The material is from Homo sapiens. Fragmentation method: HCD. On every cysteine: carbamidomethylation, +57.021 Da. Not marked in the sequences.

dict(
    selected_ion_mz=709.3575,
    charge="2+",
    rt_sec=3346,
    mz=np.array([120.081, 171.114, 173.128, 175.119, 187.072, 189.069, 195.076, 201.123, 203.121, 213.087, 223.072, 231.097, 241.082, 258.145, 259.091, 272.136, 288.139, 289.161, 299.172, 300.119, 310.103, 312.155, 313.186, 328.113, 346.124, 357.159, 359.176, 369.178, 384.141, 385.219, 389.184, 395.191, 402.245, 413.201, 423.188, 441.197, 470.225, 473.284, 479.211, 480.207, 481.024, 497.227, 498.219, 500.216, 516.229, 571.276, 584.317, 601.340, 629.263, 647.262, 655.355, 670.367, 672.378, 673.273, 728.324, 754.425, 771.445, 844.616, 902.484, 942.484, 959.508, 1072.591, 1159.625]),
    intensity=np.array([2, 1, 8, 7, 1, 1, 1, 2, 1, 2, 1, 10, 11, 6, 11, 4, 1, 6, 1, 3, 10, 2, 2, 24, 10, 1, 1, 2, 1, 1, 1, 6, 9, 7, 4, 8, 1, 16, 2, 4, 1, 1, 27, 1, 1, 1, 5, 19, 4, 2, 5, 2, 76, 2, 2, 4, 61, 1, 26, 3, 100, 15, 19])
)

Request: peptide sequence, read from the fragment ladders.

With a charge of 2+, the precursor at m/z 709.3575 amounts to 1416.700 Da as a neutral molecule.

The y ions, taken from the C-terminus, build up from water plus a proton (19.018):
y1 175.119: +156.101 = R
y2 289.161: +114.042 = N
y3 402.245: +113.084 = L/I
y4 473.284: +71.039 = A
y5 601.340: +128.056 = Q
y6 672.378: +71.038 = A
y7 771.445: +99.067 = V
y8 902.484: +131.039 = M
y9 959.508: +57.024 = G
y10 1072.591: +113.083 = L/I
y11 1159.625: +87.034 = S
From the last y ion up to MH+: 258.08 = tentatively E + E

With a proton (1.007) as the starting point, the b ladder from the N-terminus reads:
b2 259.091: +258.084 = tentatively E + E
b3 346.124: +87.033 = S
b5 516.229: +170.105 = a gap consistent with A + V, or G + L/I

The steps fix (258.084 Da)SLGMVAQALNR, where a mass stands for residues that they leave open. L stands for leucine or isoleucine, which have the same mass.

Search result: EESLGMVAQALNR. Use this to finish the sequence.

- EE: calculated 258.085, observed 258.084
Whole peptide: calculated 1416.703 Da, measured 1416.700.

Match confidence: 0.99
Fragment assignments: {"175.119": "y1+", "289.161": "y2+", "402.245": "y3+", "473.284": "y4+", "601.340": "y5+", "672.378": "y6+", "771.445": "y7+", "902.484": "y8+", "959.508": "y9+", "1072.591": "y10+", "1159.625": "y11+", "259.091": "b2+", "346.124": "b3+", "516.229": "b5+", "272.136": "y2-NH3+", "385.219": "y3-NH3+", "584.317": "y5-NH3+", "655.355": "y6-NH3+", "754.425": "y7-NH3+", "942.484": "y9-NH3+", "241.082": "b2-H2O+", "328.113": "b3-H2O+", "441.197": "b4-H2O+", "498.219": "b5-H2O+", "629.263": "b6-H2O+", "728.324": "b7-H2O+", "231.097": "a2+", "171.114": "int LG", "173.128": "int SL-CO", "189.069": "int GM", "201.123": "int SL", "258.145": "int SLG", "288.139": "int GMV", "299.172": "int VAQ", "313.186": "int QAL", "359.176": "int GMVA", "389.184": "int SLGM"}